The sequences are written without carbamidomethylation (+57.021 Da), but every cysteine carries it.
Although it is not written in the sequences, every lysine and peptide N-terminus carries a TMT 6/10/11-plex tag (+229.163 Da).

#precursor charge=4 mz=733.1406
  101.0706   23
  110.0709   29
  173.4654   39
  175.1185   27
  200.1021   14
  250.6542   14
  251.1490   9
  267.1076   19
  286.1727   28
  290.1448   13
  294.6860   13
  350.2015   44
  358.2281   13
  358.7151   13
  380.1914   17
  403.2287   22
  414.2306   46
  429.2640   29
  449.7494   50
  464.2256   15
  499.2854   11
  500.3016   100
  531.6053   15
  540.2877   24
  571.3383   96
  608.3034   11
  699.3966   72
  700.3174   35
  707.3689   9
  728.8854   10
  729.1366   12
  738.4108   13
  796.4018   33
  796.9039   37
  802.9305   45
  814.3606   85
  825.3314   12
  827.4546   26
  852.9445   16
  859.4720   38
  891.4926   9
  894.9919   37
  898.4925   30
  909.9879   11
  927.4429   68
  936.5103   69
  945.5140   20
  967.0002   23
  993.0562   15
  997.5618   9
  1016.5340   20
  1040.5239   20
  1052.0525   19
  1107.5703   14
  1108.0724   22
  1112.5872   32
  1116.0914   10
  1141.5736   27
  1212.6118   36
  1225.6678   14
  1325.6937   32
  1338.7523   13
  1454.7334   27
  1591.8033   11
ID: QAAAQQAVDILHEIATILNCHLDR
Estimated confidence: confident, 99%
Formula: C123[13C]4H210N37[15N]O39S
Theoretical neutral mass: 2928.5443 Da
Precursor error: -3.7 ppm
Backbone bonds with an ion: 23 of 23
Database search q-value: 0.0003
Neutral mass: 2928.533 Da
Residues whose order the peaks leave open: none
Fragment ions:
m/z 500.3016: b3
m/z 571.3383: b4
m/z 814.3606: y6
m/z 699.3966: b5
m/z 936.5103: b16-H2O++
m/z 927.4429: y7
m/z 802.9305: b13++
m/z 859.4720: b14++
m/z 796.9039: y13++ M+1
m/z 894.9919: b15++
m/z 1212.6118: y10
m/z 700.3174: y5
m/z 796.4018: y13++
m/z 1325.6937: y11
m/z 1112.5872: b9
m/z 898.4925: b7
m/z 110.0709: imm H
m/z 429.2640: b2
m/z 286.1727: int(IAT)
m/z 1141.5736: y9
m/z 175.1185: y1
m/z 1454.7334: y12
m/z 827.4546: b6
m/z 540.2877: y4
m/z 967.0002: y16++
m/z 101.0706: imm Q
m/z 1108.0724: y19-NH3++ M+1
m/z 403.2287: y3
m/z 1016.5340: y17++
m/z 1040.5239: y8
m/z 945.5140: b16++
m/z 1052.0525: y18++
m/z 267.1076: int(HE)
m/z 380.1914: int(LHE)
m/z 852.9445: y14++
m/z 993.0562: b17-H2O++
m/z 464.2256: y7++
m/z 200.1021: int(AQ)
m/z 1225.6678: b10
m/z 1107.5703: y19-NH3++
m/z 1338.7523: b11
m/z 738.4108: b12++
m/z 290.1448: y2
m/z 358.2281: b1
m/z 729.1366: precursor-NH3++++ M+1
m/z 1591.8033: y13
m/z 728.8854: precursor-NH3++++
m/z 997.5618: b8
m/z 251.1490: int(LH)

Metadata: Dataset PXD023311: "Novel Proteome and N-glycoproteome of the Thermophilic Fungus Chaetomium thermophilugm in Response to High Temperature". The sample derives from Thermochaetoides thermophila. Recorded for this sample: strain: CGMCC 3.17990; material: mycelium; medium: CCM medium; time: 3 days growth; temperature: 30, 50 and 55 °C mixed in one TMT set; fraction: 7. Digestion: trypsin. The instrument was Q Exactive Plus, and the fragmentation method was HCD.